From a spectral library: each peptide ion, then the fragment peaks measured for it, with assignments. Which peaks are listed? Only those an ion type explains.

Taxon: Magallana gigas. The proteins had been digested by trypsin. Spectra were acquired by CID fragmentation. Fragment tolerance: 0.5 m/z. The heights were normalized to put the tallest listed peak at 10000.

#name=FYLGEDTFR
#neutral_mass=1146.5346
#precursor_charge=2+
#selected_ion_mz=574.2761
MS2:
175.20 (188) [y1] 283.18 (2539) [a2] 311.09 (3154) [b2] 322.25 (206) [y2] 419.26 (424) [y7 2+] 424.23 (792) [b3]
538.34 (997) [y4] 539.30 (175) [y4 13C] 610.25 (320) [b5] 667.30 (844) [y5] 724.39 (5718) [y6] 725.39 (903) [b6]
837.46 (10000) [y7] 838.45 (1420) [y7 13C]
Certainty: very strong

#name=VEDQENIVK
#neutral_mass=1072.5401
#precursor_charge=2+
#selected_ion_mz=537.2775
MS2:
201.13 (1304) [a2] 229.12 (2397) [b2] 246.22 (632) [y2] 344.19 (441) [b3] 472.36 (771) [b4] 473.38 (1130) [y4]
474.39 (313) [y4 13C] 487.74 (646) [y8 2+] 528.55 (3376) [precursor-H2O 2+] 601.29 (440) [b5] 602.38 (956) [y5] 715.43 (304) [b6]
730.50 (1082) [y6] 810.39 (300) [b7-H2O] 811.30 (518) [b7-NH3] 828.39 (1149) [b7] 829.39 (424) [b7 13C] 845.45 (10000) [y7]
846.57 (2629) [y7 13C] 910.40 (611) [b8-NH3] 927.34 (1007) [b8] 928.44 (315) [b8 13C] 974.49 (793) [y8]
Certainty: very strong

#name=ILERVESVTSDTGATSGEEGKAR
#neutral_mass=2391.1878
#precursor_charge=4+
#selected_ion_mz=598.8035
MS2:
464.01 (1144) [b8 2+] 489.85 (2208) [y15 3+] 514.37 (1401) [b9 2+] 532.01 (3345) [y11 2+] 582.60 (2900) [y12 2+] 640.05 (3586) [y13 2+]
666.05 (1797) [b12 2+] 683.45 (4497) [y14 2+] 723.03 (10000) [y21 3+] 733.95 (6001) [y15 2+] 740.45 (682) [b6] 760.70 (2227) [y22 3+]
826.89 (878) [y17 2+] 827.56 (1335) [b7] 926.60 (1586) [b8] 927.62 (659) [b8 13C]
Certainty: very strong

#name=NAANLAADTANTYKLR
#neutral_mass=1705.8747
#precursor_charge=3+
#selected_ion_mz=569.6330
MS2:
257.19 (261) [b3] 467.26 (346) [b5-NH3] 541.35 (444) [y9 2+] 555.20 (196) [b6] 576.92 (292) [y10 2+] 612.58 (3635) [y11 2+]
669.10 (1787) [y12 2+] 726.11 (4343) [y13 2+] 761.61 (10000) [y14 2+] 767.17 (3762) [b15 2+]
Certainty: very strong